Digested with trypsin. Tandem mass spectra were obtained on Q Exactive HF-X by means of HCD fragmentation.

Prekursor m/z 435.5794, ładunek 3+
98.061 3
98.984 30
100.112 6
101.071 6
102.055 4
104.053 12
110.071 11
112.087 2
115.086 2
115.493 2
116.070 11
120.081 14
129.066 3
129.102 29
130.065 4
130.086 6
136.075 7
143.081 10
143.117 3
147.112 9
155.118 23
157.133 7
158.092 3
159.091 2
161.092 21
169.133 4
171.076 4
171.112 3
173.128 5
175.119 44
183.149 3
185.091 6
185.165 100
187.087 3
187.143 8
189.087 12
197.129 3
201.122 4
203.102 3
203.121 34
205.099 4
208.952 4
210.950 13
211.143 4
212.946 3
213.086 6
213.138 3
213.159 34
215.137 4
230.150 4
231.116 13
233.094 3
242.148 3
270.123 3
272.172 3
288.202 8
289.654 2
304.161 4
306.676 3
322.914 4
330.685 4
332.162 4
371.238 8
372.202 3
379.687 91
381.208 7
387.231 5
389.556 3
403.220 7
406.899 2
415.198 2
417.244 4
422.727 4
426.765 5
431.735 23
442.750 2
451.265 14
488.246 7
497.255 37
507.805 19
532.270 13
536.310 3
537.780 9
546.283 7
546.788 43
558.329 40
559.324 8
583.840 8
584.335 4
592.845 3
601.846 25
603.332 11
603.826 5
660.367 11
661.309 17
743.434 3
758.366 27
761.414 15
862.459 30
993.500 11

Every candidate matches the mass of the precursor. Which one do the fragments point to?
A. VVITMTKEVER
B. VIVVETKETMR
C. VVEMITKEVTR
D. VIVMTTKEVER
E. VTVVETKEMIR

Chosen: D (VIVMTTKEVER).

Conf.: very high
Identified fragments:
| m/z | ion |
|---|---|
| 175.119 | y1 |
| 304.161 | y2 |
| 532.270 | y4 |
| 660.367 | y5 |
| 330.685 | y5^2+ |
| 761.414 | y6 |
| 381.208 | y6^2+ |
| 862.459 | y7 |
| 431.735 | y7^2+ |
| 993.500 | y8 |
| 497.255 | y8^2+ |
| 546.788 | y9^2+ |
| 603.332 | y10^2+ |
| 213.159 | b2 |
| 387.231 | b7^2+ |
| 158.092 | y1-NH3 |
| 372.202 | y6-H2O^2+ |
| 422.727 | y7-H2O^2+ |
| 488.246 | y8-H2O^2+ |
| 537.780 | y9-H2O^2+ |
| 442.750 | b8-H2O^2+ |
| 185.165 | a2 |
| 332.162 | int. VMT |
| 102.055 | immonium E |
| 104.053 | immonium M |
| 112.087 | immonium R-NH3 |
Looks chimeric with: IPDEELR, 2+, precursor 436.23. Ions: b2 211.143, y2 288.202, y3 417.244, y4 546.283, y5 661.309, y6 758.366